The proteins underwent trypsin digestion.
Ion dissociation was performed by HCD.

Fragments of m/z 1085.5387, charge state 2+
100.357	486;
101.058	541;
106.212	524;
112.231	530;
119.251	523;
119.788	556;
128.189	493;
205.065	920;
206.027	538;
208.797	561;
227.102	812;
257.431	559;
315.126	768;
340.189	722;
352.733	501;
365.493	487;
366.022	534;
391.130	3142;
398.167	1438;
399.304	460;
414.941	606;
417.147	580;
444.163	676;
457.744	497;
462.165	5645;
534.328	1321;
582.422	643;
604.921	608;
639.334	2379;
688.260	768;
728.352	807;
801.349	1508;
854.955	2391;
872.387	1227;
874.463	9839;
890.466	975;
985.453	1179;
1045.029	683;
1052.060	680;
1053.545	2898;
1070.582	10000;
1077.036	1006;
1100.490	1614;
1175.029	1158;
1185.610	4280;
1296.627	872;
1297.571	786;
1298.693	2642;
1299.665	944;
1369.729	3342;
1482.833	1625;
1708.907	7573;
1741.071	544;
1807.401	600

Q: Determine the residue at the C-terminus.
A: Lysine (K).

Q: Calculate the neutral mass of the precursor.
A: Evaluating 2 × (m/z − 1.00728) gives 2169.063 Da.

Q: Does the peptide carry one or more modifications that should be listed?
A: Yep: oxidation on M1.

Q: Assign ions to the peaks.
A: y5 at 534.33 | y8 at 874.46 | y10 at 1070.58 | y11 at 1185.61 | y12 at 1298.69 | y13 at 1369.73 | y14 at 1482.83 | y16 at 1708.91 | y16^2+ at 854.96 | y17^2+ at 890.47 | b2 at 205.07 | b4 at 391.13 | b5 at 462.17 | b7 at 688.26 | b8 at 801.35 | b9 at 872.39 | b10 at 985.45 | b11 at 1100.49 | b13 at 1296.63 | y10-NH3 at 1053.55 | b5-CH4SO at 398.17 | b5-H2O at 444.16 | prec-NH3^2+ at 1077.04 | internal-PE at 227.10 | internal-PEL at 340.19 | internal-PELALD at 639.33

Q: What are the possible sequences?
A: M[Oxidation]GGEAPELALDPVPQDASTKK - very strong, 99%

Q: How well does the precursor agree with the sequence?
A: Against the calculated m/z of 1085.5385, the error is +0.2 ppm.

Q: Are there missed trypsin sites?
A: 1 in total, after K20.